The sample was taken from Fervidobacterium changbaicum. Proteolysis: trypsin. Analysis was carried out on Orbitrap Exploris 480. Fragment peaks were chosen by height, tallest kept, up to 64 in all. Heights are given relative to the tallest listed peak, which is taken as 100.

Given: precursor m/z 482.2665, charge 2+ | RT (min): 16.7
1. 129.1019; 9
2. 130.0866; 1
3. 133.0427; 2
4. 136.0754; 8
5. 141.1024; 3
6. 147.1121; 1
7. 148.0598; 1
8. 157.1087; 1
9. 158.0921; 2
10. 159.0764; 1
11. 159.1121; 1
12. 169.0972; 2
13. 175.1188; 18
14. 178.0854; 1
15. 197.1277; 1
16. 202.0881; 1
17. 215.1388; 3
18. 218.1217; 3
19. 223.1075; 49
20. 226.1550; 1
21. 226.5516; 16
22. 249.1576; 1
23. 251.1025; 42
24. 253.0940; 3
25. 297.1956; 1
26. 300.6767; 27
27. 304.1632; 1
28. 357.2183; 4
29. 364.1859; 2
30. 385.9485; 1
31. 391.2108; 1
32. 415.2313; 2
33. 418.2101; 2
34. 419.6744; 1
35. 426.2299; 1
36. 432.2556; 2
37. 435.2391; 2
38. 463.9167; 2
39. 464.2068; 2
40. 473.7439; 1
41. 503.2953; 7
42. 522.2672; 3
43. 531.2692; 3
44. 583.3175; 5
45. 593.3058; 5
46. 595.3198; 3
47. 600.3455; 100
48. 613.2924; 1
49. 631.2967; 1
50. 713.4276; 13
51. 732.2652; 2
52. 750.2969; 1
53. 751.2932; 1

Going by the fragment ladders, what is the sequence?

The precursor at m/z 482.2665 with charge 2+ has a neutral mass of 962.518 Da.

y ions read from the C-terminal end; the starting point is water plus a proton (19.018):
y1 175.1188: +156.1010 = R
y2 304.1632: +129.0444 = E
y3 432.2556: +128.0924 = K
y4 503.2953: +71.0397 = A
y5 600.3455: +97.0502 = P
y6 713.4276: +113.0821 = L/I
The gap from the last y ion to the whole peptide (MH+) is 250.10, which corresponds to perhaps S + Y (order unknown)

The b ladder begins at 1.007 (a proton) and is read from the N-terminus:
b2 251.1025: +250.0952 = perhaps S + Y (order unknown)
b3 364.1859: +113.0834 = L/I

Result: [250.0952]LPAKER, incomplete where a mass is shown. L is written for L/I.

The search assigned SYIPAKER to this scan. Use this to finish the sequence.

The gap of 250.0952 is SY, calculated 250.095.
The peptide's calculated mass is 962.519 Da.

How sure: 99%
Ions assigned: 175.1188 is y1 | 304.1632 is y2 | 432.2556 is y3 | 503.2953 is y4 | 600.3455 is y5 | 300.6767 is y5^2 | 713.4276 is y6 | 357.2183 is y6^2 | 251.1025 is b2 | 364.1859 is b3 | 157.1087 is y1-H2O | 158.0921 is y1-NH3 | 415.2313 is y3-NH3 | 583.3175 is y5-NH3 | 223.1075 is a2 | 141.1024 is internal PA-CO | 169.0972 is internal PA | 136.0754 is imm(Y)